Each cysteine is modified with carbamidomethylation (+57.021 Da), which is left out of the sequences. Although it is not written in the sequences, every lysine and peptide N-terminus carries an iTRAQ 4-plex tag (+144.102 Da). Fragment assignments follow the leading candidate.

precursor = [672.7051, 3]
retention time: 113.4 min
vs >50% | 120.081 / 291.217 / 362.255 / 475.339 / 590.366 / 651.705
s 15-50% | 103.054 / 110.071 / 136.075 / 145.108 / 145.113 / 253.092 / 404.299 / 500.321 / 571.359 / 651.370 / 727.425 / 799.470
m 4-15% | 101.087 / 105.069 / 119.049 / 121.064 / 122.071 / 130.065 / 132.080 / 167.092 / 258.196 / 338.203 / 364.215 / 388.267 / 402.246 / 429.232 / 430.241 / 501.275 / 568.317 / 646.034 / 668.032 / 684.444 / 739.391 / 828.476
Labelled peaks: y1 (291.217), y2 (362.255), y3 (475.339), y4 (590.366), y5 (727.425), y5²⁺ (364.215), y6 (828.476), b1 (258.196), b3 (500.321), b4 (571.359), b5 (684.444), b6 (799.470), parent-CH4SO³⁺ (651.370), HD internal (253.092), imm(H) (110.071), tag ion (145.108)
Matches:
  LLEALDEM[Oxidation]LTHDIAK - 99%
Formula: C83[13C]6H150N20[15N]2O28S; Precursor mass error: +4.1 ppm; Matched intensity: 59%; Bonds covered: 11 of 14; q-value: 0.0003; Protein: EH domain-containing protein 2 (EHD2, Q9NZN4); Neutral mass: 2015.093 Da; Order not shown by the fragments: L2-E3, E7-L9

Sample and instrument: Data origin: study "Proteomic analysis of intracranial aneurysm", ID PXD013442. Sample origin: Homo sapiens. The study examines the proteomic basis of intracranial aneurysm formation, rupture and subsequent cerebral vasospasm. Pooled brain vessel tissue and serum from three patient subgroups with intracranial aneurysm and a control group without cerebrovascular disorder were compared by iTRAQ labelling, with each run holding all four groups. Sample details: material: brain vessel tissue; groups in itraq mix: control and three intracranial aneurysm subgroups (pooled). Protein cleavage by trypsin. The instrument was LTQ Orbitrap, and the fragmentation method was HCD.